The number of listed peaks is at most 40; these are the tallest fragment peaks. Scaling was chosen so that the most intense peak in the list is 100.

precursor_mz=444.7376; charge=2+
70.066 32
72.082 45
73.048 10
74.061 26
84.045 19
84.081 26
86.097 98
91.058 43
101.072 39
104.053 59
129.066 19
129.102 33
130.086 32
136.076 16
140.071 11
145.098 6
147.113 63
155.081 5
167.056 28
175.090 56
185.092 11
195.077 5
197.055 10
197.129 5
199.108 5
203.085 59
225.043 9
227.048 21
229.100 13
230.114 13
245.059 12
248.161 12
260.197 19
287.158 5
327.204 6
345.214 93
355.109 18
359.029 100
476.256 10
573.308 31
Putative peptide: MALPMPTK (99%)
Modifications: none
Elemental formula: C39H69N9O10S2
Error: -0.3 ppm
Matched intensity: 59%
Protein match: DMAP1-binding domain-containing protein (DIP2B, A0ABI8AD05)
Residues: 119-126
Protein's organism: Felis catus
Order not shown by the fragments: M1-A2
Labelled peaks:
m/z 70.066: imm(P)
m/z 74.061: imm(T)
m/z 84.081: imm(K-NH3)
m/z 86.097: imm(L/I)
m/z 104.053: imm(M)
m/z 129.102: y1-H2O
m/z 130.086: y1-NH3
m/z 147.113: y1
m/z 175.090: a2
m/z 199.108: internal-PT
m/z 203.085: b2
m/z 229.100: internal-PM
m/z 248.161: y2
m/z 287.158: y5++
m/z 327.204: y3-H2O
m/z 345.214: y3
m/z 476.256: y4
m/z 573.308: y5

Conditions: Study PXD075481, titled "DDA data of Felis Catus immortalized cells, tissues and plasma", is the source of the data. Organism of origin: Felis catus. Experimental condition: material: brain tissue; health: healthy. Digestion protease: trypsin. MS instrument: Q Exactive HF | fragmentation: HCD.